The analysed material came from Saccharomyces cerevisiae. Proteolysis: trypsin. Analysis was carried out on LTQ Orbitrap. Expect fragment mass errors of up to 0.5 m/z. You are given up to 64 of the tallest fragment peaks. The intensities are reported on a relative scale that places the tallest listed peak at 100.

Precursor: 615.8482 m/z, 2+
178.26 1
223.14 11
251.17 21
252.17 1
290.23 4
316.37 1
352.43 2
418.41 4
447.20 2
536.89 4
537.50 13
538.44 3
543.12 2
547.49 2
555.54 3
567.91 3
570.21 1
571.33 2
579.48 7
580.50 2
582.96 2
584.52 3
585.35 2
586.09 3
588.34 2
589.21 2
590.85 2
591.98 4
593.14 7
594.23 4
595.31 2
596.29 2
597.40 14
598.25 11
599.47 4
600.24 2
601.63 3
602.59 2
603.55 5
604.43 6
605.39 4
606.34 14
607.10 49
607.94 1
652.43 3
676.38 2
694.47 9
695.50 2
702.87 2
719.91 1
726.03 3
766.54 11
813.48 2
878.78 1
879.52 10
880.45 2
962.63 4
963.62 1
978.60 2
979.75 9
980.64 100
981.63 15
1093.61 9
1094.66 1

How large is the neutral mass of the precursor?
1229.682 Da, found by subtracting 1.00728 from the m/z and multiplying the difference by 2.

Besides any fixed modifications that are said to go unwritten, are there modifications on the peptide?
Yep: a heavy SILAC label on R11.

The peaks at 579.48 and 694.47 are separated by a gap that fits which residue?
The step is 114.99; aspartate (D) has residue mass 115.03 and matches it.

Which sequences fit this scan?
HITINDLSVGR(+6) (0.99)

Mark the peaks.
y5 537.50; y6 652.43; y7 766.54; y8 879.52; y9 980.64; y10 1093.61; y10++ 547.49; b2 251.17; b5 579.48; b6 694.47; y9-H2O 962.63; a2 223.14; prec-H2O++ 607.10; y5 isotope 538.44; b5 isotope 580.50; b6 isotope 695.50; y8 isotope 880.45; y9 isotope 981.63; y10 isotope 1094.66

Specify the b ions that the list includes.
b2, b5 and b6.

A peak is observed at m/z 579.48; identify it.
m/z 579.48 is assigned as b5, that is, the first 5 residues (HITIN), charge 1+.